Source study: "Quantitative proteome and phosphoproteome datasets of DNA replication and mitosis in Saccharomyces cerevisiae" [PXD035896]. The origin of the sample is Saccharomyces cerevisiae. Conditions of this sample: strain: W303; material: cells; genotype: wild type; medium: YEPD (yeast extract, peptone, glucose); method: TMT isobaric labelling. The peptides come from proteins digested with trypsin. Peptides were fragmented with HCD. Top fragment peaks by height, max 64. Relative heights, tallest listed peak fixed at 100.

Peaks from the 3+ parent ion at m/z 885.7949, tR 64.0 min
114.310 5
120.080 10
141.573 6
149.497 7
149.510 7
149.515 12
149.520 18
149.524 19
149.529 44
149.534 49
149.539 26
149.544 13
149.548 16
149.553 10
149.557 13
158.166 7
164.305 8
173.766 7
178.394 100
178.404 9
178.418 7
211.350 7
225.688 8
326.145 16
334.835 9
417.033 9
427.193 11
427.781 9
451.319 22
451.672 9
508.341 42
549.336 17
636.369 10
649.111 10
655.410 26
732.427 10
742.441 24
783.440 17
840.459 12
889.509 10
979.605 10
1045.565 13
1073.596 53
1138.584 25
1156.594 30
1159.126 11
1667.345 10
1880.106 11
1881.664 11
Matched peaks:
ion	m/z
imm. F	120.080
internal PNN	326.145
internal SQPN	427.193
y1	451.319
y2	508.341
b2	549.336
b3	636.369
y3	655.410
y4	742.441
b4	783.440
b5	840.459
y5	889.509
y7	1073.596
b8-18	1138.584
b8	1156.594
Assignment: [+304.2071]-PFSFGTSQPNNTPSFSFGK[+304.2071] [0.99]
Modified residues: a TMTpro tag on the N-terminus and a TMTpro tag on K19
Formula: C110[13C]14H181N25[15N]4O35
Calculated monoisotopic mass: 2654.3626 Da
Backbone bonds with an ion: 11 of 18
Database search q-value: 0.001
Protein: Nucleoporin NUP2 (NUP2, P32499)
Location: 510-528
Taxon: Saccharomyces cerevisiae
Precursor neutral mass: 2654.363 Da
Residues whose order the peaks leave open: P1-F2, T6-Q8, P9-T12, P13-S14